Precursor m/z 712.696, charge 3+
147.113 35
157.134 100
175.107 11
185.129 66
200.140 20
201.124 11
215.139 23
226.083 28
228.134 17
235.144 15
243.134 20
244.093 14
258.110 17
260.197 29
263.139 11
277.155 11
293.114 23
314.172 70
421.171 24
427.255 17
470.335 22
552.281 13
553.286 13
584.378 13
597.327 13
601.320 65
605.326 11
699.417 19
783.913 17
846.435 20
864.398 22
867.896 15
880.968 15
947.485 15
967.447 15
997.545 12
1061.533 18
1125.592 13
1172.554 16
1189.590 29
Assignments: 157.134 is a2 | 314.172 is b3 | 185.129 is b2 | 147.113 is y1 | 1189.590 is y11 | 260.197 is y2 | 421.171 is int(YEQ) | 293.114 is int(YE) | 215.139 is int(IE-CO) | 470.335 is y4 | 200.140 is int(QV-CO) | 243.134 is int(IE) | 846.435 is y7 | 1061.533 is y9 | 427.255 is b4 | 228.134 is int(QV) | 258.110 is int(EQ) | 1172.554 is y11-NH3 | 947.485 is y8 | 584.378 is y5 | 1125.592 is y11-CH4SO | 277.155 is int(IY)
Best candidate: AIEIYEQVGANTM[+15.9949]DNPLLK selected as M+1 [80%]; alternatively AIEIYEQ[+0.9840]VGANTM[+15.9949]DNPLLK [5%]
Organism: Mus musculus | Observed mass: 2135.066 Da (M+1 peak)

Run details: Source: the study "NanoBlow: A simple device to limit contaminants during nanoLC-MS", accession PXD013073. The sample is from Mus musculus. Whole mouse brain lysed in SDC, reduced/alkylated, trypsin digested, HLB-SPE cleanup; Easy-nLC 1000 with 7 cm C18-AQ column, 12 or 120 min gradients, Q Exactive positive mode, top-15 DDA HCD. Sample conditions: material: brain tryptic digest; dose: 100 ng peptide injected. For digestion, trypsin was used. Fragment spectra were generated by HCD and measured on Q Exactive.